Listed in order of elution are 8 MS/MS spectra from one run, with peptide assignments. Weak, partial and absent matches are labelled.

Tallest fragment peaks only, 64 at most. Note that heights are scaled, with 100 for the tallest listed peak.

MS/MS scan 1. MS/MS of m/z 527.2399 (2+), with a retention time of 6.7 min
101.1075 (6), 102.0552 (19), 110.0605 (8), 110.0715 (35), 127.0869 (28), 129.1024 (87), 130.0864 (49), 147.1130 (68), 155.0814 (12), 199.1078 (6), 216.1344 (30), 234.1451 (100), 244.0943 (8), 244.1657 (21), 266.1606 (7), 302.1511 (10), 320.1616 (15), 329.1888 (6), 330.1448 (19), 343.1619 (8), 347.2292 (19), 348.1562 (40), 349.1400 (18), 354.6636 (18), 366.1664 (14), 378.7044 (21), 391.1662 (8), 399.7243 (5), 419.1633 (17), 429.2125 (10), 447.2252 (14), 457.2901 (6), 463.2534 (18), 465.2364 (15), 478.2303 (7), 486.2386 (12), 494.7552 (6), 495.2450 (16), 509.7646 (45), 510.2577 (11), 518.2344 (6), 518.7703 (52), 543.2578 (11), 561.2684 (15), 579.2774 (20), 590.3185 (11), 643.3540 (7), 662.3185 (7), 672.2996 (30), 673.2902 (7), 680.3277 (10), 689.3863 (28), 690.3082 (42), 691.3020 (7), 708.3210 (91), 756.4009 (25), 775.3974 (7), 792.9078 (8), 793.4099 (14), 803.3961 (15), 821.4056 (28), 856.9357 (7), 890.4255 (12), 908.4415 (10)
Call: HKEM[Oxidation]PFPK and an aluminium ion in place of three protons (+23.958 Da), position not fixed by the fragments (0.80); or HKEMP[Oxidation]FPK with an aluminium ion in place of three protons (+23.958 Da); the site is not settled (0.10)
The doubt is over which residue is modified.
Protein's organism: Bos taurus
Peak assignments (top candidate): 147.11 [y1]; 244.17 [y2]; 266.16 [b2]; 419.16 [b3]; 129.10 [y1-H2O]; 130.09 [y1-NH3]; 391.17 [a3]; 495.25 [parent-CH4SO++]; 518.23 [parent-H2O++]; 101.11 [imm(K)]; 110.07 [imm(H)]

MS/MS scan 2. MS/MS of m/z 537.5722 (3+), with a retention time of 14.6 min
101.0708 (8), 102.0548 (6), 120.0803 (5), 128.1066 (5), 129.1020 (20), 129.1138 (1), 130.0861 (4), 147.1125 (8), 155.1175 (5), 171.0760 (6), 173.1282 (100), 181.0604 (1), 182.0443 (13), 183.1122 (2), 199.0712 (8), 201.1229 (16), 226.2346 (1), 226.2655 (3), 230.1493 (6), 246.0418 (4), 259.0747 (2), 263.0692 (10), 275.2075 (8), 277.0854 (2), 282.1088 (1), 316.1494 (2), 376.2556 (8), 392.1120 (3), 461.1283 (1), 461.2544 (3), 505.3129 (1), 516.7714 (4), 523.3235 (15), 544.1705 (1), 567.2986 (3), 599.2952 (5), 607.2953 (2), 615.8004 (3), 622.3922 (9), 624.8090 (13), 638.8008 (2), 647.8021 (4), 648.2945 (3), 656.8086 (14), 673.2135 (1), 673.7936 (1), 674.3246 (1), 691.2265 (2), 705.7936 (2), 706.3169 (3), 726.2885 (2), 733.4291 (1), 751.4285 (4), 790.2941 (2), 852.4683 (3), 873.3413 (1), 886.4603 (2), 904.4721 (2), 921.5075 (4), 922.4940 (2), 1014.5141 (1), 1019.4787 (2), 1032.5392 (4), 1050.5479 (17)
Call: TVDM[Oxidation]ES[Phospho]TEVFTKK (0.90); or TVDM[Oxidation]EST[Phospho]EVFTKK (0.05)
The doubt is over which residue is modified.
Modifications: oxidation on M4 and phosphorylation on S6; Theoretical neutral mass: 1609.6947 Da; Backbone bonds with an ion: 9 of 12; Protein's organism: Bos taurus; Stretches of unproven order: T1-V2, M4-E5, S6-T7
Peak assignments (top candidate): 147.11 [y1]; 275.21 [y2]; 376.26 [y3]; 523.32 [y4]; 622.39 [y5]; 751.43 [y6]; 1019.48 [y8]; 705.79 [y11++]; 201.12 [b2]; 316.15 [b3]; 129.10 [y1-H2O]; 130.09 [y1-NH3]; 505.31 [y4-H2O]; 733.43 [y6-H2O]; 921.51 [y8-H3PO4]; 461.25 [y8-H3PO4++]; 1050.55 [y9-H3PO4]; 599.30 [y10-H3PO4++]; 656.81 [y11-H3PO4++]; 673.79 [y11-CH4SO++]; 183.11 [b2-H2O]; 173.13 [a2]; 230.15 [int. TK]; 259.07 [int. M[Oxidation]E-H2O]; 263.07 [int. DM[Oxidation]]; 277.09 [int. M[Oxidation]E]; 392.11 [int. DM[Oxidation]E]; 102.05 [imm(E)]; 120.08 [imm(F)]

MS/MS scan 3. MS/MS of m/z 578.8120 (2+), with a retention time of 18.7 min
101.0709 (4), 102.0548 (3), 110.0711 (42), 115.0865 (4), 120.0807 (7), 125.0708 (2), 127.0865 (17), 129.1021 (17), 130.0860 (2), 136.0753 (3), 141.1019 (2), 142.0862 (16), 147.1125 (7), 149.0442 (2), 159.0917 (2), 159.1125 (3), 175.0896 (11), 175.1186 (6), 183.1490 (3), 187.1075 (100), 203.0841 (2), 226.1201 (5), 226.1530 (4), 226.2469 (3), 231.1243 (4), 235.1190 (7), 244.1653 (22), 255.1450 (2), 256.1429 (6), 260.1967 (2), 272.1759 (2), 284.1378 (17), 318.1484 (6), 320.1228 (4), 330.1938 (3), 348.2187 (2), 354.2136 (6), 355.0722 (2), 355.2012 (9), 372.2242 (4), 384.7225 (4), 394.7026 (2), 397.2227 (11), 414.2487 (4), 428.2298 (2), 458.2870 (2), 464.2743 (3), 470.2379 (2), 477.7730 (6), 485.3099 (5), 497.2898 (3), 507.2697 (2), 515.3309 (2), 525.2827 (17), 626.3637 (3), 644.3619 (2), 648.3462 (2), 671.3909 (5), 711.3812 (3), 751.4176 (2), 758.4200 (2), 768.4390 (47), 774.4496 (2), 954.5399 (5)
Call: AMK[Carboxymethyl]PWIQPK (0.75); or something else (0.25)
Peak assignments: 147.11 [y1]; 244.17 [y2]; 372.22 [y3]; 485.31 [y4]; 671.39 [y5]; 768.44 [y6]; 384.72 [y6++]; 954.54 [y7]; 477.77 [y7++]; 203.08 [b2]; 129.10 [y1-H2O]; 130.09 [y1-NH3]; 226.15 [y2-H2O]; 354.21 [y3-H2O]; 355.20 [y3-NH3]; 751.42 [y6-NH3]; 175.09 [a2]; 397.22 [int. PWI]; 428.23 [int. WIQ]; 470.24 [int. K[Carboxymethyl]PW]; 525.28 [int. PWIQ]; 101.07 [imm(Q)]; 159.09 [imm(W)]

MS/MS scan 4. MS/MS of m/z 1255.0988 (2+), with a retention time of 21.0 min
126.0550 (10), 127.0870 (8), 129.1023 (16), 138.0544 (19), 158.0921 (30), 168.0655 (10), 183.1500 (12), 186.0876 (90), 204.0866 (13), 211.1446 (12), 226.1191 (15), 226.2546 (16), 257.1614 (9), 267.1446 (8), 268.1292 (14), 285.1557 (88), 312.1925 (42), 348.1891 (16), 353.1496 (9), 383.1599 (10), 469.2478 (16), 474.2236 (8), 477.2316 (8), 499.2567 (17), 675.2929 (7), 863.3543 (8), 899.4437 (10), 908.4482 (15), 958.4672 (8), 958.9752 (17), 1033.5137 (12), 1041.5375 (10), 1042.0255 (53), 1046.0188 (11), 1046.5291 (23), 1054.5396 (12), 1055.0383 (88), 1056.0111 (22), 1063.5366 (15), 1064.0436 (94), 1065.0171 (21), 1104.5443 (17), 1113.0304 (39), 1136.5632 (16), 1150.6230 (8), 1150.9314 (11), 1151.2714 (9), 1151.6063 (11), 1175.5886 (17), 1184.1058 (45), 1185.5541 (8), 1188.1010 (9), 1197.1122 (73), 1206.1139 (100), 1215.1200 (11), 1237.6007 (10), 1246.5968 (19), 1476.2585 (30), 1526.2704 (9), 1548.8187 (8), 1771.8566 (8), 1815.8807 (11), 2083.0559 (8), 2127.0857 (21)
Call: NAVPITPTLN[Deamidated]REQLS[Phospho]TSEENSK (0.65); or NAVPITPTLNREQ[Deamidated]LS[Phospho]TSEENSK (0.25)
Protein's organism: Bos taurus
Peak assignments (top candidate): 348.19 [y3]; 477.23 [y4]; 1113.03 [y19++]; 186.09 [b2]; 285.16 [b3]; 129.10 [y1-H2O]; 675.29 [y6-H2O]; 1815.88 [y16-H3PO4]; 908.45 [y16-H3PO4++]; 958.98 [y17-H3PO4++]; 2127.09 [y19-H3PO4]; 1064.04 [y19-H3PO4++]; 267.14 [b3-H2O]; 268.13 [b3-NH3]; 158.09 [a2]; 257.16 [a3]; 1206.11 [parent-H3PO4++]; 1246.60 [parent-NH3++]; 183.15 [int. PI-CO]; 211.14 [int. PI]; 312.19 [int. PIT]

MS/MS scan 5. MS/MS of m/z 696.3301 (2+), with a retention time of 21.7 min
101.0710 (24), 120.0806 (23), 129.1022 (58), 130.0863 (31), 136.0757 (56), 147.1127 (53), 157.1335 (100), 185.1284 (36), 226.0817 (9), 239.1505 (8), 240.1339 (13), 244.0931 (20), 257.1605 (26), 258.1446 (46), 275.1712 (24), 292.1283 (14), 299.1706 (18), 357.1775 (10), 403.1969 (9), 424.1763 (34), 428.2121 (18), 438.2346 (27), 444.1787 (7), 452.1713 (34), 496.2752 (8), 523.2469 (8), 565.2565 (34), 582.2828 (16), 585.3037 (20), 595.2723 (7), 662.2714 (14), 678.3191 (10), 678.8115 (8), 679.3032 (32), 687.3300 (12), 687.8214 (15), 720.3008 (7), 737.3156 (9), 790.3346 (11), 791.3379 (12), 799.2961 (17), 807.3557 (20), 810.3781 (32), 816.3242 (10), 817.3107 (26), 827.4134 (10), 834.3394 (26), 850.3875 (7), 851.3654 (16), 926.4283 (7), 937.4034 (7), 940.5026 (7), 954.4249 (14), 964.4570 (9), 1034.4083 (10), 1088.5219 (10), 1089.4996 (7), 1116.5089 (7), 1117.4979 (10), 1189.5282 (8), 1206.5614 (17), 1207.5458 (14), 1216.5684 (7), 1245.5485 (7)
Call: ALNEINQFYQK plus an aluminium ion in place of three protons (+23.958 Da), site not determined (0.90)
Protein's organism: Bos taurus
Peak assignments: 147.11 [y1]; 275.17 [y2]; 438.23 [y3]; 585.30 [y4]; 185.13 [b2]; 299.17 [b3]; 452.17 [b4]; 565.26 [b5]; 679.30 [b6]; 807.36 [b7]; 954.42 [b8]; 1117.50 [b9]; 1245.55 [b10]; 129.10 [y1-H2O]; 130.09 [y1-NH3]; 257.16 [y2-H2O]; 258.14 [y2-NH3]; 810.38 [y6-NH3]; 1189.53 [y9-H2O]; 662.27 [b6-NH3]; 790.33 [b7-NH3]; 937.40 [b8-NH3]; 157.13 [a2]; 424.18 [a4]; 926.43 [a8]; 1089.50 [a9]; 687.33 [parent-H2O++]; 687.82 [parent-NH3++]; 292.13 [int. YQ]; 101.07 [imm(Q)]; 120.08 [imm(F)]; 136.08 [imm(Y)]

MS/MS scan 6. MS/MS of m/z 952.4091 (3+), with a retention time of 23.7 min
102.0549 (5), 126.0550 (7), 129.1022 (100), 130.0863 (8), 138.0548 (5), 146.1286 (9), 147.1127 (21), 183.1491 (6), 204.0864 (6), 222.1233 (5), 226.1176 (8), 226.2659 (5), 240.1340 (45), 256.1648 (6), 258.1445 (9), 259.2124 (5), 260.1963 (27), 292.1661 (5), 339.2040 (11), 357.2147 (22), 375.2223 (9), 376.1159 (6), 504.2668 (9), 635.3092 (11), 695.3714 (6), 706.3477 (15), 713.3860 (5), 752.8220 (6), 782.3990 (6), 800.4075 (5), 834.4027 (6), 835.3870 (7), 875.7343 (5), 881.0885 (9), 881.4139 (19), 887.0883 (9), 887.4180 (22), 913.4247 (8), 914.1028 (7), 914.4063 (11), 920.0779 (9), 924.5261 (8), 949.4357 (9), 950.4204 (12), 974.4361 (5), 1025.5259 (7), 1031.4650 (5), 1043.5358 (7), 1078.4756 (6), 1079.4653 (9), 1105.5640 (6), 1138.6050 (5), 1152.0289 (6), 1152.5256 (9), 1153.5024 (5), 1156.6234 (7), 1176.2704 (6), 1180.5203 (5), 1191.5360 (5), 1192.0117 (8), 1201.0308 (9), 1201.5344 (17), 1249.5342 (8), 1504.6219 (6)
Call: EKVNELSKDIGS[Phospho]ES[Phospho]TEDQAMEDIK (0.45); or EKVNELSKDIGSES[Phospho]T[Phospho]EDQAMEDIK (0.25); or EKVNELSKDIGS[Phospho]EST[Phospho]EDQAMEDIK (0.15); or something else (0.15)
The doubt is over which residue is modified.
Protein's organism: Bos taurus
Peak assignments (top candidate): 147.11 [y1]; 260.20 [y2]; 375.22 [y3]; 504.27 [y4]; 635.31 [y5]; 706.35 [y6]; 834.40 [y7]; 949.44 [y8]; 1078.48 [y9]; 258.14 [b2]; 357.21 [b3]; 713.39 [b6]; 800.41 [b7]; 1043.54 [b9]; 1156.62 [b10]; 129.10 [y1-H2O]; 130.09 [y1-NH3]; 1079.47 [y19-H3PO4++]; 1201.03 [y21-H3PO4++]; 240.13 [b2-H2O]; 339.20 [b3-H2O]; 695.37 [b6-H2O]; 782.40 [b7-H2O]; 1025.53 [b9-H2O]; 1138.61 [b10-H2O]; 1192.01 [b21-H3PO4++]; 1249.53 [b22-H3PO4++]; 102.05 [a1]; 376.12 [int. MED]; 1201.53 [y21-H3PO4++ isotope]

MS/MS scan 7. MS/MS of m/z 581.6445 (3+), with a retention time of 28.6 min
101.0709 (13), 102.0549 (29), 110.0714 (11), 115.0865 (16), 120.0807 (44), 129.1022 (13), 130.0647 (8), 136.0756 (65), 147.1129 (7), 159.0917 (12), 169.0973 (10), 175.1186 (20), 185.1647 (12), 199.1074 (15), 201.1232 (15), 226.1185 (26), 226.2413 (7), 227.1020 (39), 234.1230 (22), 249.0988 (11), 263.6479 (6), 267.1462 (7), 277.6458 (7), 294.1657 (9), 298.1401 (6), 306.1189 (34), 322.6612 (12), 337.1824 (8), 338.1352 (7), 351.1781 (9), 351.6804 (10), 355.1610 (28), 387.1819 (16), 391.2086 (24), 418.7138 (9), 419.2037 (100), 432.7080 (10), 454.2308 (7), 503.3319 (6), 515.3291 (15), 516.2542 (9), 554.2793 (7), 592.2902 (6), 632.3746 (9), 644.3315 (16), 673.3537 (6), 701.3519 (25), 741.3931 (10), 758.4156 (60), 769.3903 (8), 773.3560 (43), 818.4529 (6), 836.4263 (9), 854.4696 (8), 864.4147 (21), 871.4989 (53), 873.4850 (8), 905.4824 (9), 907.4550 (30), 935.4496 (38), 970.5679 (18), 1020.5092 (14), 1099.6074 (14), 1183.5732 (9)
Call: HQ[Ammonia-loss]GLPQEVLNENLLR (0.70); or something else (0.30)
Peak assignments: 175.12 [y1]; 515.33 [y4]; 758.42 [y6]; 871.50 [y7]; 970.57 [y8]; 1099.61 [y9]; 249.10 [b2]; 306.12 [b3]; 419.20 [b4]; 516.25 [b5]; 322.66 [b6++]; 773.36 [b7]; 387.18 [b7++]; 741.39 [y6-NH3]; 854.47 [y7-NH3]; 391.21 [a4]; 355.16 [int. PQE]; 454.23 [int. PQEV]; 101.07 [imm(Q)]; 102.05 [imm(E)]; 110.07 [imm(H)]

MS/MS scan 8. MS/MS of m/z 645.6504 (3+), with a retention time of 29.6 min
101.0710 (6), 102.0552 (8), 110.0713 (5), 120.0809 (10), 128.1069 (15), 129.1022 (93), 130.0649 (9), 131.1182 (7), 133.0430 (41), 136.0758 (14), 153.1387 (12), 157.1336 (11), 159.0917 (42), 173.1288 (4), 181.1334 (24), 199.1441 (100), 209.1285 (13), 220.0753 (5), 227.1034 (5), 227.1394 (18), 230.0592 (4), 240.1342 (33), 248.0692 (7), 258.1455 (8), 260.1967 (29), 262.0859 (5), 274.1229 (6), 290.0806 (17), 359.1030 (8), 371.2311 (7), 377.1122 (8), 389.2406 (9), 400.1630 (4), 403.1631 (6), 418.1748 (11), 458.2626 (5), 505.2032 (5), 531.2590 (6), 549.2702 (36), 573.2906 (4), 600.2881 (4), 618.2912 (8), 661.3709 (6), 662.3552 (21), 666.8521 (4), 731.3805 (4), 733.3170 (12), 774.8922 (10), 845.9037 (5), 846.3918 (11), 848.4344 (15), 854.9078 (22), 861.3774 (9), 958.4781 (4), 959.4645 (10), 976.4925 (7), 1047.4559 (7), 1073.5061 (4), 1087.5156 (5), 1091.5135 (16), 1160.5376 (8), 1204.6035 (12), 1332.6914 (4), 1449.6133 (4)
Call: [Acetyl]-ALC[Carbamidomethyl]SEKLDQWLC[Carbamidomethyl]EKL (0.70); or something else (0.30)
Peak assignments: 260.20 [y2]; 389.24 [y3]; 549.27 [y4]; 662.36 [y5]; 848.43 [y6]; 976.49 [y7]; 1091.51 [y8]; 1204.60 [y9]; 1332.69 [y10]; 666.85 [y10++]; 731.38 [y11++]; 774.89 [y12++]; 854.91 [y13++]; 227.14 [b2]; 1087.52 [b9]; 371.23 [y3-H2O]; 531.26 [y4-H2O]; 958.48 [y7-H2O]; 1073.51 [y8-H2O]; 845.90 [y13-H2O++]; 846.39 [y13-NH3++]; 209.13 [b2-H2O]; 199.14 [a2]; 220.08 [int. C[Carbamidomethyl]S-CO]; 230.06 [int. C[Carbamidomethyl]S-H2O]; 240.13 [int. EK-H2O]; 248.07 [int. C[Carbamidomethyl]S]; 258.15 [int. EK]; 262.09 [int. C[Carbamidomethyl]E-CO]; 274.12 [int. LC[Carbamidomethyl]]; 290.08 [int. C[Carbamidomethyl]E]; 359.10 [int. C[Carbamidomethyl]SE-H2O]; 377.11 [int. C[Carbamidomethyl]SE]; 400.16 [int. C[Carbamidomethyl]EK-H2O]; 403.16 [int. LC[Carbamidomethyl]E]; 418.17 [int. C[Carbamidomethyl]EK]; 458.26 [int. SEKL]; 101.07 [imm(Q)]; 102.06 [imm(E)]; 133.04 [imm(C(cam))]; 159.09 [imm(W)]

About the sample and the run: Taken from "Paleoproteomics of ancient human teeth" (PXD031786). Sample origin: Homo sapiens. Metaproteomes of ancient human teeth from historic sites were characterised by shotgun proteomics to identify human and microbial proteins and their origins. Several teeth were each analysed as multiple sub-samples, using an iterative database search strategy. Experimental condition: material: ancient tooth. The enzyme used for digestion was trypsin. Instrument = Orbitrap Exploris 480.